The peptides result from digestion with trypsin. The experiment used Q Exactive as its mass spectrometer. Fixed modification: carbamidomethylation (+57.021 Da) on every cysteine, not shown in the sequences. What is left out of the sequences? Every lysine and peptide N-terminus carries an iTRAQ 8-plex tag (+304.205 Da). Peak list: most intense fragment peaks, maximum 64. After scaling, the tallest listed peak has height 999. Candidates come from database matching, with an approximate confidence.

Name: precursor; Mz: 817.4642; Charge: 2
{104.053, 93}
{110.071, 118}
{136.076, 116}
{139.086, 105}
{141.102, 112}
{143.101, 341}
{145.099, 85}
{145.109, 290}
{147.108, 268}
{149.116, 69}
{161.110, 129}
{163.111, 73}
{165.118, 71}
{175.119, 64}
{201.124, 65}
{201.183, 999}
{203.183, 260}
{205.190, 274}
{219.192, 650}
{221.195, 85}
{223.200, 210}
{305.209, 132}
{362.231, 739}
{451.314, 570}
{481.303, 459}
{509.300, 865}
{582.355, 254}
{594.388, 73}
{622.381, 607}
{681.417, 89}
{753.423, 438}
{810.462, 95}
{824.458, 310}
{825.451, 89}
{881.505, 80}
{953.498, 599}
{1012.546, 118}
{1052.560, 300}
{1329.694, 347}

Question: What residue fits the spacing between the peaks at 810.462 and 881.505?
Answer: It works out to 71.043, which fits alanine (A) (residue mass 71.037).

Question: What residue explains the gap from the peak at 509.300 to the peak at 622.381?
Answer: Measured gap 113.081 versus residue mass 113.084: a match to leucine or isoleucine (L/I).

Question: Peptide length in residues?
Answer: 9 residues long.

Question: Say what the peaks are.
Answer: 451.314 -> y1 +K | 582.355 -> y2 +M | 681.417 -> y3 +V | 810.462 -> y4 +E | 881.505 -> y5 +A | 1012.546 -> y6 +M | 362.231 -> b1 +G | 509.300 -> b2 +F | 622.381 -> b3 +I | 753.423 -> b4 +M | 824.458 -> b5 +A | 953.498 -> b6 +E | 1052.560 -> b7 +V | 481.303 -> a2 | 594.388 -> a3 | 104.053 -> immonium M | 305.209 -> cleaved tag

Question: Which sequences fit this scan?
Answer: GFIMAEVMK 0.99

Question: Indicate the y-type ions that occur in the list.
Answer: y1, y2, y3, y4, y5 and y6.

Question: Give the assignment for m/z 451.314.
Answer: Peak at m/z 451.314, assigned y1: the last residue (K), charge 1+.